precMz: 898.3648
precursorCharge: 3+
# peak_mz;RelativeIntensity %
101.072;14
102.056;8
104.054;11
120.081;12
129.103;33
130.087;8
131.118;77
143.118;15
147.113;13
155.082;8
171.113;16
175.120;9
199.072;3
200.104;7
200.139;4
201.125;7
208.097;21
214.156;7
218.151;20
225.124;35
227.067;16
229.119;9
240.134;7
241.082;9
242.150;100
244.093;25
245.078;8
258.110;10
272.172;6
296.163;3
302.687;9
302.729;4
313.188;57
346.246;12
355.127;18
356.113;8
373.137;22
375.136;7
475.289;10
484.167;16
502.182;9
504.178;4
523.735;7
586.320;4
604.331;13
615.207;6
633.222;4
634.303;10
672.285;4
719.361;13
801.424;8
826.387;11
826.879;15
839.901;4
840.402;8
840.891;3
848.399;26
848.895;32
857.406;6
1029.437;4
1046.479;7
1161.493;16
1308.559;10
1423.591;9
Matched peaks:
147.113,y1 +K
218.151,y2 +A
346.246,y3 +K
475.289,y4 +E
604.331,y5 +E
719.361,y6 +D
848.399,y7 +E
242.150,b2 +LQ
313.188,b3 +A
129.103,y1-H2O
130.087,y1-NH3
200.139,y2-H2O
201.125,y2-NH3
586.320,y5-H2O
523.735,y9-H3PO4++
1161.493,y10-H3PO4
1308.559,y11-H3PO4
1423.591,y12-H3PO4
225.124,b2-NH3
296.163,b3-NH3
214.156,a2
143.118,int AV-CO
171.113,int AV
200.104,int QA
227.067,int ED-H2O
229.119,int VE
244.093,int DQ
245.078,int ED
258.110,int QE
355.127,int EDQ-H2O
373.137,int EDQ
375.136,int MQD
502.182,int EDQE
504.178,int DQEM
101.072,imm(Q)
102.056,imm(E)
104.054,imm(M)
120.081,imm(F)
Sequence: LQAVEDQEMQDFDS[+79.9663]EEDEEKAK 99%
Modified residues: phosphorylation on S14 | Intensity explained: 67% | Protein: U3 small nucleolar RNA-associated protein 11 (NCU03133, Q7SDV7) | Protein's organism: Neurospora crassa | Precursor neutral mass: 2692.073 Da

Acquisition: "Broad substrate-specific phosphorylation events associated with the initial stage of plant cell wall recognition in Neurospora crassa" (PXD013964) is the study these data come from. The sample was obtained from Neurospora crassa. The sample: strain: FGSC 2489; genotype: wild type; medium: Vogel's salts, pre-grown on 2% sucrose; treatment: D-glucose; dose: 2 mM; time: 2 minute; extract: IMAC phosphopeptide enrichment. Digest: trypsin. Source instrument: Q Exactive.